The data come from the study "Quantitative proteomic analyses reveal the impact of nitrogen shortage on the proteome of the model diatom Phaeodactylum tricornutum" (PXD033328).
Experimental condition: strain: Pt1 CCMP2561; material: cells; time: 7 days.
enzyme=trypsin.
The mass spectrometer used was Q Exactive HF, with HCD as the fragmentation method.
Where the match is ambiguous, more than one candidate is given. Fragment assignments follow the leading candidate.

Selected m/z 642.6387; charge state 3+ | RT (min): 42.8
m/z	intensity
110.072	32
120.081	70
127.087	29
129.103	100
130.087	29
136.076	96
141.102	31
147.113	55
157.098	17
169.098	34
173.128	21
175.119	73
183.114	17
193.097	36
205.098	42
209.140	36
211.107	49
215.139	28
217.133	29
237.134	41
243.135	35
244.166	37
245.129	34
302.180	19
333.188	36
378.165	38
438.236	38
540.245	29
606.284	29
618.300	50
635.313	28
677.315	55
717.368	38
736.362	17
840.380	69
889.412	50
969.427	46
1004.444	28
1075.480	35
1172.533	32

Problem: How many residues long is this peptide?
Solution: The peptide has 17 residues.

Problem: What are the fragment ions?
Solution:
y1 175.119
y4 618.300
y5 717.368
y7 889.412
y8 1004.444
y9 1075.480
y10 1172.533
b2 237.134
b5 540.245
b6-H2O 635.313
b7-H2O 736.362
a2 209.140
imm. H 110.072

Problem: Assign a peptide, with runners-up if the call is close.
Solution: HVSESITPADGDVWQER
Probability: 99%

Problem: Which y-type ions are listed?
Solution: y1, y4, y5, y7, y8, y9 and y10.